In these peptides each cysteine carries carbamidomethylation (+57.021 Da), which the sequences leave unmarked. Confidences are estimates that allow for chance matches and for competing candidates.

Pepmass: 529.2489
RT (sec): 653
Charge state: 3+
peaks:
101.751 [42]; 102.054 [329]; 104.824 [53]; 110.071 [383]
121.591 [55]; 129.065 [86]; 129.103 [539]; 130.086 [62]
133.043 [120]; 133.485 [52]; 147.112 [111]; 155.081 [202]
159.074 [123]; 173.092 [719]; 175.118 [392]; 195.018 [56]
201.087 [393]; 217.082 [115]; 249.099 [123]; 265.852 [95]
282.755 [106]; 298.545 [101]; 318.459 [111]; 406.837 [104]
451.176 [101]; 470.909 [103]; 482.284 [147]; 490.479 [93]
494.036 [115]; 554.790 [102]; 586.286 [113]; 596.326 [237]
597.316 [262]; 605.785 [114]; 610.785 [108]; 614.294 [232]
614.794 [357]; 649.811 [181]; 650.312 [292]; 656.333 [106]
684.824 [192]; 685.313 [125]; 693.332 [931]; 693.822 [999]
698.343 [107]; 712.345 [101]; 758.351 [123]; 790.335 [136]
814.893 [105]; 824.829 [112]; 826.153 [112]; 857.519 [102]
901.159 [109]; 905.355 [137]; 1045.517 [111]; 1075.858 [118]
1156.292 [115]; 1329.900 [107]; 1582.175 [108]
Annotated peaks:
y1 175.118
y4 482.284
y5 596.326
y11 2+ 614.294
y12 2+ 649.811
y13 2+ 693.332
b2 201.087
y11-NH3 2+ 605.785
y13-NH3 2+ 684.824
a2 173.092
imm(E) 102.054
imm(H) 110.071
Leading candidate: AESAGDRSTDNGLHR
Confidence: 0.90
Runners-up: n/a
Molecular formula: C61H100N24O26; Share of listed intensity explained: 38%; Cleavages seen: 6 of 14; Observed mass: 1584.725 Da; Order taken from the database: A1-E2, G5-D10, G12-H14

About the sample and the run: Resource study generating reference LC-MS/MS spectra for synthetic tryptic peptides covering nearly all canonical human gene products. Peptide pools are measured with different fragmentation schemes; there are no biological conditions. Sample details: run type: standard. Fragmentation method: HCD. Source: synthetic peptides.